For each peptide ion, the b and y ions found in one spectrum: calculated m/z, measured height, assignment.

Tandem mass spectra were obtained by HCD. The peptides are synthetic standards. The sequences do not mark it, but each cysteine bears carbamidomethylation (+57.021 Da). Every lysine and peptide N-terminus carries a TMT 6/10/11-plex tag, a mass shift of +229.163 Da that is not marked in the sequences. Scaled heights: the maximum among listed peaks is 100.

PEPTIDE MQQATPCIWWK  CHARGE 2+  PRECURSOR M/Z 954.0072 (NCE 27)
361.211 30 b1
376.276 67 y1
489.269 30 b2
562.355 49 y2
617.328 31 b3
688.365 41 b4
748.434 41 y3
789.413 100 b5
861.518 6 y4
1046.496 11 b7
1118.602 71 y6
1159.580 17 b8
1219.650 11 y7
1290.687 9 y8
1345.659 9 b9
1418.745 7 y9
1531.739 6 b10

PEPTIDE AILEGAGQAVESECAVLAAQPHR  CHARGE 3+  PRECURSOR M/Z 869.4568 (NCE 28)
175.119 15 y1
409.231 100 y3
527.375 16 b3
537.289 28 y4
608.326 61 y5
656.418 20 b4
669.833 11 y12++
679.363 87 y6
713.440 15 b5
784.477 34 b6
792.448 84 y7
891.516 43 y8
962.553 26 y9
969.557 46 b8
1040.594 52 b9
1122.584 43 y10
1139.662 57 b10
1216.626 10 b22++
1251.626 16 y11
1268.705 26 b11
1338.658 34 y12
1467.701 30 y13

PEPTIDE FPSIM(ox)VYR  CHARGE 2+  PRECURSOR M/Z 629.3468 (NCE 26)
175.119 28 y1
338.182 3 y2
377.239 100 b1
437.251 2 y3
441.231 3 y7++
474.291 1 b2
561.323 2 b3
674.407 9 b4
784.402 3 y6
821.443 13 b5
881.455 72 y7
920.511 15 b6
1083.575 14 b7

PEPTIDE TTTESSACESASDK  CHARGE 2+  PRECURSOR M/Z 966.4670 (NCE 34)
331.218 22 b1
376.276 100 y1
432.266 14 b2
491.303 10 y2
533.313 12 b3
578.335 17 y3
649.372 9 y4
662.356 29 b4
736.404 22 y5
749.388 13 b5
836.420 11 b6
865.446 8 y6
907.457 14 b7
1025.477 12 y7
1067.488 5 b8
1096.514 8 y8
1183.546 8 y9
1196.530 9 b9
1270.578 12 y10
1283.562 4 b10
1354.599 4 b11
1399.621 3 y11
1556.658 12 b13
1601.716 3 y13

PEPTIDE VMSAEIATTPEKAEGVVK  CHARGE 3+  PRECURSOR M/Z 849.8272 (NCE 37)
329.239 81 b1
376.276 69 y1
460.279 46 b2
475.344 38 y2
547.311 31 b3
574.413 8 y3
594.889 40 y7++
618.348 25 b4
631.434 48 y4
707.937 100 y9++
747.391 98 b5
758.461 23 y10++
760.477 23 y5
808.985 21 y11++
831.514 33 y6
844.503 42 y12++
858.984 23 b12++
860.475 46 b6
894.503 12 b13++
901.045 19 y13++
931.512 35 b7
959.024 15 b14++
965.567 10 y14++
987.535 10 b15++
1001.085 8 y15++
1032.560 17 b8
1037.069 15 b16++
1044.601 12 y16++
1086.603 10 b17++
1110.121 17 y17++
1133.607 6 b9
1317.814 2 y8
1414.867 21 y9
1515.915 4 y10

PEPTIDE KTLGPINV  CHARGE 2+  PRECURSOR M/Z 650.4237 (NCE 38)
118.086 2 y1
232.129 22 y2
429.794 100 b4++
442.266 6 y4
478.321 38 b5++
499.287 4 y5
534.863 56 b6++
587.428 12 b1
591.884 48 b7++
688.476 7 b2
801.560 7 b3
858.581 13 b4
955.634 1 b5
1068.718 4 b6

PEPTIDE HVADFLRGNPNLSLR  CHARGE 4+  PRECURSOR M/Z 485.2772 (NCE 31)
175.119 15 y1
184.118 9 b1++
233.652 19 b2++
269.171 14 b3++
288.203 8 y2
326.684 19 b4++
350.211 10 y6++
367.229 80 b1
375.235 38 y3
400.219 2 b5++
413.898 12 b9+++
446.249 1 b10+++
466.298 18 b2
484.263 4 b11+++
488.319 29 y4
534.811 2 b7++
537.335 3 b3
563.322 3 b8++
570.336 11 y10++
602.362 8 y5
620.343 100 b9++
643.870 23 y11++
652.362 13 b4
668.870 2 b10++
699.415 5 y6
701.383 49 y12++
725.891 25 b11++
736.902 33 y13++
782.433 1 b12++
799.430 3 b5
870.479 3 y8